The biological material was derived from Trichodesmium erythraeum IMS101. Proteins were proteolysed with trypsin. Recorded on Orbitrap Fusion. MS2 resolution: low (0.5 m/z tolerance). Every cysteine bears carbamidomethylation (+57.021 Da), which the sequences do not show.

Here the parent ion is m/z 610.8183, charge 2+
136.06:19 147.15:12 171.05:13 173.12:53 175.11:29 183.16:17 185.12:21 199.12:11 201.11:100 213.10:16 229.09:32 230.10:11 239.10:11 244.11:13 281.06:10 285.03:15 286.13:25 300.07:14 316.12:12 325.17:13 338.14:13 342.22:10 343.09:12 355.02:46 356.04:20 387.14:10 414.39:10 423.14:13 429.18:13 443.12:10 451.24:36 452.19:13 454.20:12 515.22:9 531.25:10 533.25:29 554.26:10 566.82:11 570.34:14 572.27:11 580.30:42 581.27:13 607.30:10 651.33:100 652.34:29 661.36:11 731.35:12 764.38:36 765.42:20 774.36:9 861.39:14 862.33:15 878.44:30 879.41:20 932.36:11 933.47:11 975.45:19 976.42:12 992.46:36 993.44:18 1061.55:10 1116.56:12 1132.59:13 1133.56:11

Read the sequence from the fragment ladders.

With a charge of 2+, the precursor at m/z 610.8183 amounts to 1219.622 Da as a neutral molecule.

The y-ion series, read from the C-terminus, with a start of 19.018 (water plus a proton):
y1 175.11: +156.09 = R
y2 338.14: +163.03 = Y
y3 451.24: +113.10 = L/I
y4 580.30: +129.06 = E
y5 651.33: +71.03 = A
y6 764.38: +113.05 = L/I
y7 878.44: +114.06 = N
y8 992.46: +114.02 = N
From the final y ion to the full peptide (MH+): 228.17 = a gap, perhaps D + L/I, or E + V, or M + P, or N + N

b series, reading in from the N-terminus, initial value a proton (1.007):
b2 229.09: +228.08 = a gap, perhaps D + L/I, or E + V, or M + P, or N + N
b3 343.09: +114.00 = N
b5 570.34: +227.25 = a gap, perhaps A + R, or K/Q + V, or L/I + N

Combined: [228.08 Da]NNLAELYR. These steps give only the mass of each gap. Mass does not tell L from I, so L stands for either.

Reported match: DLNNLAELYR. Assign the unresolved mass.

Gap 228.08 -> DL (228.111)
The peptide's calculated mass is 1219.620 Da.

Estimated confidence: very high
Fragment matches: 136.06 [imm. Y]; 175.11 [y1]; 201.11 [a2]; 229.09 [b2]; 325.17 [b3-H2O]; 338.14 [y2]; 343.09 [b3]; 429.18 [a4]; 451.24 [y3]; 452.19 [y3 13C]; 570.34 [b5]; 580.30 [y4]; 581.27 [y4 13C]; 651.33 [y5]; 652.34 [y5 13C]; 764.38 [y6]; 765.42 [y6 13C]; 861.39 [y7-NH3]; 878.44 [y7]; 879.41 [y7 13C]; 975.45 [y8-NH3]; 976.42 [y8-NH3 13C]; 992.46 [y8]; 993.44 [y8 13C]